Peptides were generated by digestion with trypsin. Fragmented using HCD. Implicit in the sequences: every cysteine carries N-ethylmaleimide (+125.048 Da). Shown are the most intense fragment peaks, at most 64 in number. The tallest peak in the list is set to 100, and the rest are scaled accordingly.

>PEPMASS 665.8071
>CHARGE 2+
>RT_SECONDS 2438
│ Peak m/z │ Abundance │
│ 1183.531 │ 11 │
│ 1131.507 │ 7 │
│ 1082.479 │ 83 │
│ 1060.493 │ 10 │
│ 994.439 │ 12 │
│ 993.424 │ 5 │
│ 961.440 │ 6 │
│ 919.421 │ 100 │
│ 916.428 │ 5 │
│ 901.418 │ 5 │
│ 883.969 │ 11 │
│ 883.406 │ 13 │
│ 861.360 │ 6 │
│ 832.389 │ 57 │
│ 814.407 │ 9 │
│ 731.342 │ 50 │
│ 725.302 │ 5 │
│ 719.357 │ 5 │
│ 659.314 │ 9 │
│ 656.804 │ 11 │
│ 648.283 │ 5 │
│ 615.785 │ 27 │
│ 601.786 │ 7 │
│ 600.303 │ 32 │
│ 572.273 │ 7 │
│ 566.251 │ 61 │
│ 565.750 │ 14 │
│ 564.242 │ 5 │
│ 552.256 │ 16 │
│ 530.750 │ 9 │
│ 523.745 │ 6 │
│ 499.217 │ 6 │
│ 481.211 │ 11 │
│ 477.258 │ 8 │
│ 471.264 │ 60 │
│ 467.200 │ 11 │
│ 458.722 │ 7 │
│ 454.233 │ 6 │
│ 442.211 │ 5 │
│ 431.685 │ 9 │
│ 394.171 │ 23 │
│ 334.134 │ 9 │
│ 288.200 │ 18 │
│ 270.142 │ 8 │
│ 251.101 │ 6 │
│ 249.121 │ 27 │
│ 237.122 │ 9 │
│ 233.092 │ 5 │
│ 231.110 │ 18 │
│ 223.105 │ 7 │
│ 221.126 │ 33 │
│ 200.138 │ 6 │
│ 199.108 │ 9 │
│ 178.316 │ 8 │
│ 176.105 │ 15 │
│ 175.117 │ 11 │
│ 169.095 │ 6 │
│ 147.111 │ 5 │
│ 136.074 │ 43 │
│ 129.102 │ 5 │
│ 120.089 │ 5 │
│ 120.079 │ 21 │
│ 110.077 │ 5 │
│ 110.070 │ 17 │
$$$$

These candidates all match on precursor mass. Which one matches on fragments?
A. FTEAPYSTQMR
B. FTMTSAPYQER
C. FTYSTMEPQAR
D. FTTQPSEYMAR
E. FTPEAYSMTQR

C, namely FTYSTMEPQAR. For the b and y ions, the match counts are 4 for A, 5 for B, 10 for C, 4 for D and 4 for E.

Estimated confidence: 99%
Annotated peaks: 175.117 is y1; 471.264 is y4; 600.303 is y5; 731.342 is y6; 832.389 is y7; 919.421 is y8; 1082.479 is y9; 1183.531 is y10; 249.121 is b2; 499.217 is b4; 454.233 is y4-NH3; 901.418 is y8-H2O; 231.110 is b2-H2O; 394.171 is b3-H2O; 221.126 is a2; 223.105 is internal YS-CO; 233.092 is internal TM; 251.101 is internal YS; 120.079 is immonium F; 136.074 is immonium Y